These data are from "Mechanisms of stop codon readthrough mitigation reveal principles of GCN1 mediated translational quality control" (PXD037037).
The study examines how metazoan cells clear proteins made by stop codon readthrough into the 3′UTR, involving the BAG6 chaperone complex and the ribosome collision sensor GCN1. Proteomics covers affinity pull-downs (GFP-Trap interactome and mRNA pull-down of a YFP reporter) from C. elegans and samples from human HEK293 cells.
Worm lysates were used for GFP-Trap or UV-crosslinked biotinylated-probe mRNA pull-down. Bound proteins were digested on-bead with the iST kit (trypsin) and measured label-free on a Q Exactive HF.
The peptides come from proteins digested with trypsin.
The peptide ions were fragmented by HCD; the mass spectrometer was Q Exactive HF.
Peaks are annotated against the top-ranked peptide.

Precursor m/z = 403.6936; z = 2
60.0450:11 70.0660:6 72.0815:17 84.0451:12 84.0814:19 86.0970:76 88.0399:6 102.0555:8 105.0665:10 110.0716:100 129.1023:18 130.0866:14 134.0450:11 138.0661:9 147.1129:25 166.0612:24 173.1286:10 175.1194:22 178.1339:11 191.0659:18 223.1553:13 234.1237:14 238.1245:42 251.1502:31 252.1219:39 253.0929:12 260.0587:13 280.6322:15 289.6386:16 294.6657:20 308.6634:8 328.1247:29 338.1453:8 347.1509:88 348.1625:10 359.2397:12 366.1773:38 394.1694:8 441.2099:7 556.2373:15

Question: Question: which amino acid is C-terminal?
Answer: Aspartate, i.e. D.

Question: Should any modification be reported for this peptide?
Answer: The answer is no.

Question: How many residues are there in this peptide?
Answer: Residues: 7.

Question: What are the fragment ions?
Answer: immonium H 110.07, y6^2 347.15, immonium L/I 86.10, b3 366.18, b2 251.15, y3 328.12, y2 191.07, y5 556.24, a2 223.16, internal-HD 253.09, y1 134.05, b3-18 348.16, b5^2 308.66, y6-18^2 338.15, y4 441.21, immonium D 88.04

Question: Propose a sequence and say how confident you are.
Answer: LHDLHGD, probability 0.99

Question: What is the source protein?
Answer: Small ribosomal subunit protein eS1 (rps-3A, P48154, Caenorhabditis elegans), residues 226 to 232.

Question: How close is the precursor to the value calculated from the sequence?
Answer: We calculate m/z 403.6932, so the error is +1.0 ppm.

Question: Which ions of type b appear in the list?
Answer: b2, b3 and b5.